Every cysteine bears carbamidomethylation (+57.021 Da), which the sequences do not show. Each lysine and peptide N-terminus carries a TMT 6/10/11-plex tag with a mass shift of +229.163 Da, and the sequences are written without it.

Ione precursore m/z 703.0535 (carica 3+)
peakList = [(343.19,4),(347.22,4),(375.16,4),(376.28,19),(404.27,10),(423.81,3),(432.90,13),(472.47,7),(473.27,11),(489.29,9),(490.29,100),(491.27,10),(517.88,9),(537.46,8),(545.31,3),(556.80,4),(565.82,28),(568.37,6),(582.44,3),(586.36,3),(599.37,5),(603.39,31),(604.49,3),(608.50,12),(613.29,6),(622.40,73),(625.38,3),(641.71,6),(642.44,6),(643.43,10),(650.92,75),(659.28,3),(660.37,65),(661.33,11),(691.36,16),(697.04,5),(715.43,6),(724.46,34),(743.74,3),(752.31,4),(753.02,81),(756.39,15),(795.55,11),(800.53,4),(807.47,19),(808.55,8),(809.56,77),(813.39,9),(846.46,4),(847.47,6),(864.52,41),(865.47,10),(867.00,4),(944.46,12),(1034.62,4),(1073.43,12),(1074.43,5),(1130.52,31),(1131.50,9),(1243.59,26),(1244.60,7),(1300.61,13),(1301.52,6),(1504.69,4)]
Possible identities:
  IGPAGMGMEGIGFGINK - almost certain, 99%
Mods: only the fixed ones
Formula: C88[13C]8H157N21[15N]2O25S2
Monoisotopic mass: 2106.1371 Da
Error: +0.7 ppm
Matched intensity: 90%
Protein: Heterogeneous nuclear ribonucleoprotein M (HNRNPM, P52272)
Residues: 329-345
Organism: Homo sapiens
Residues the ladder does not order: G2-A4
Identified fragments: {"b1": 343.19, "y1": 376.28, "y5++": 404.27, "y6++": 432.90, "y7++": 489.29, "y2": 490.29, "y2 iso1": 491.27, "y8++": 517.88, "b9++": 537.46, "b10-H2O++": 556.80, "b10++": 565.82, "b4": 568.37, "y9++": 582.44, "y3-NH3": 586.36, "y3": 603.39, "y3 iso1": 604.49, "b11-H2O++": 613.29, "b11++": 622.40, "b5": 625.38, "y4-NH3": 643.43, "b12++": 650.92, "y4": 660.37, "y4 iso1": 661.33, "precursor-H2O+++": 697.04, "b13-H2O++": 715.43, "b13++": 724.46, "b14++": 753.02, "b6": 756.39, "b15-H2O++": 800.53, "y5": 807.47, "y5 iso1": 808.55, "b15++": 809.56, "b7": 813.39, "y6-H2O": 846.46, "y6-NH3": 847.47, "y6": 864.52, "y6 iso1": 865.47, "b8": 944.46, "y8": 1034.62, "b9": 1073.43, "b9 iso1": 1074.43, "b10": 1130.52, "b10 iso1": 1131.50, "b11": 1243.59, "b11 iso1": 1244.60, "b12": 1300.61, "b12 iso1": 1301.52, "b14": 1504.69}

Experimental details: The analysed material came from Homo sapiens. Experimental condition: run type: fraction series; strain: Jurkat; material: cells; health: T-cell acute lymphoblastic leukemia cell line; time: 4 hours; tmt channels: vehicle (DMSO) x3, ALV1 1 µM, ALV2 1 µM; fraction: 1. The digesting enzyme was trypsin. For these measurements the instrument was Orbitrap Fusion Lumos and fragmentation was done by CID. The fragment scans are low resolution (about ±0.5 m/z).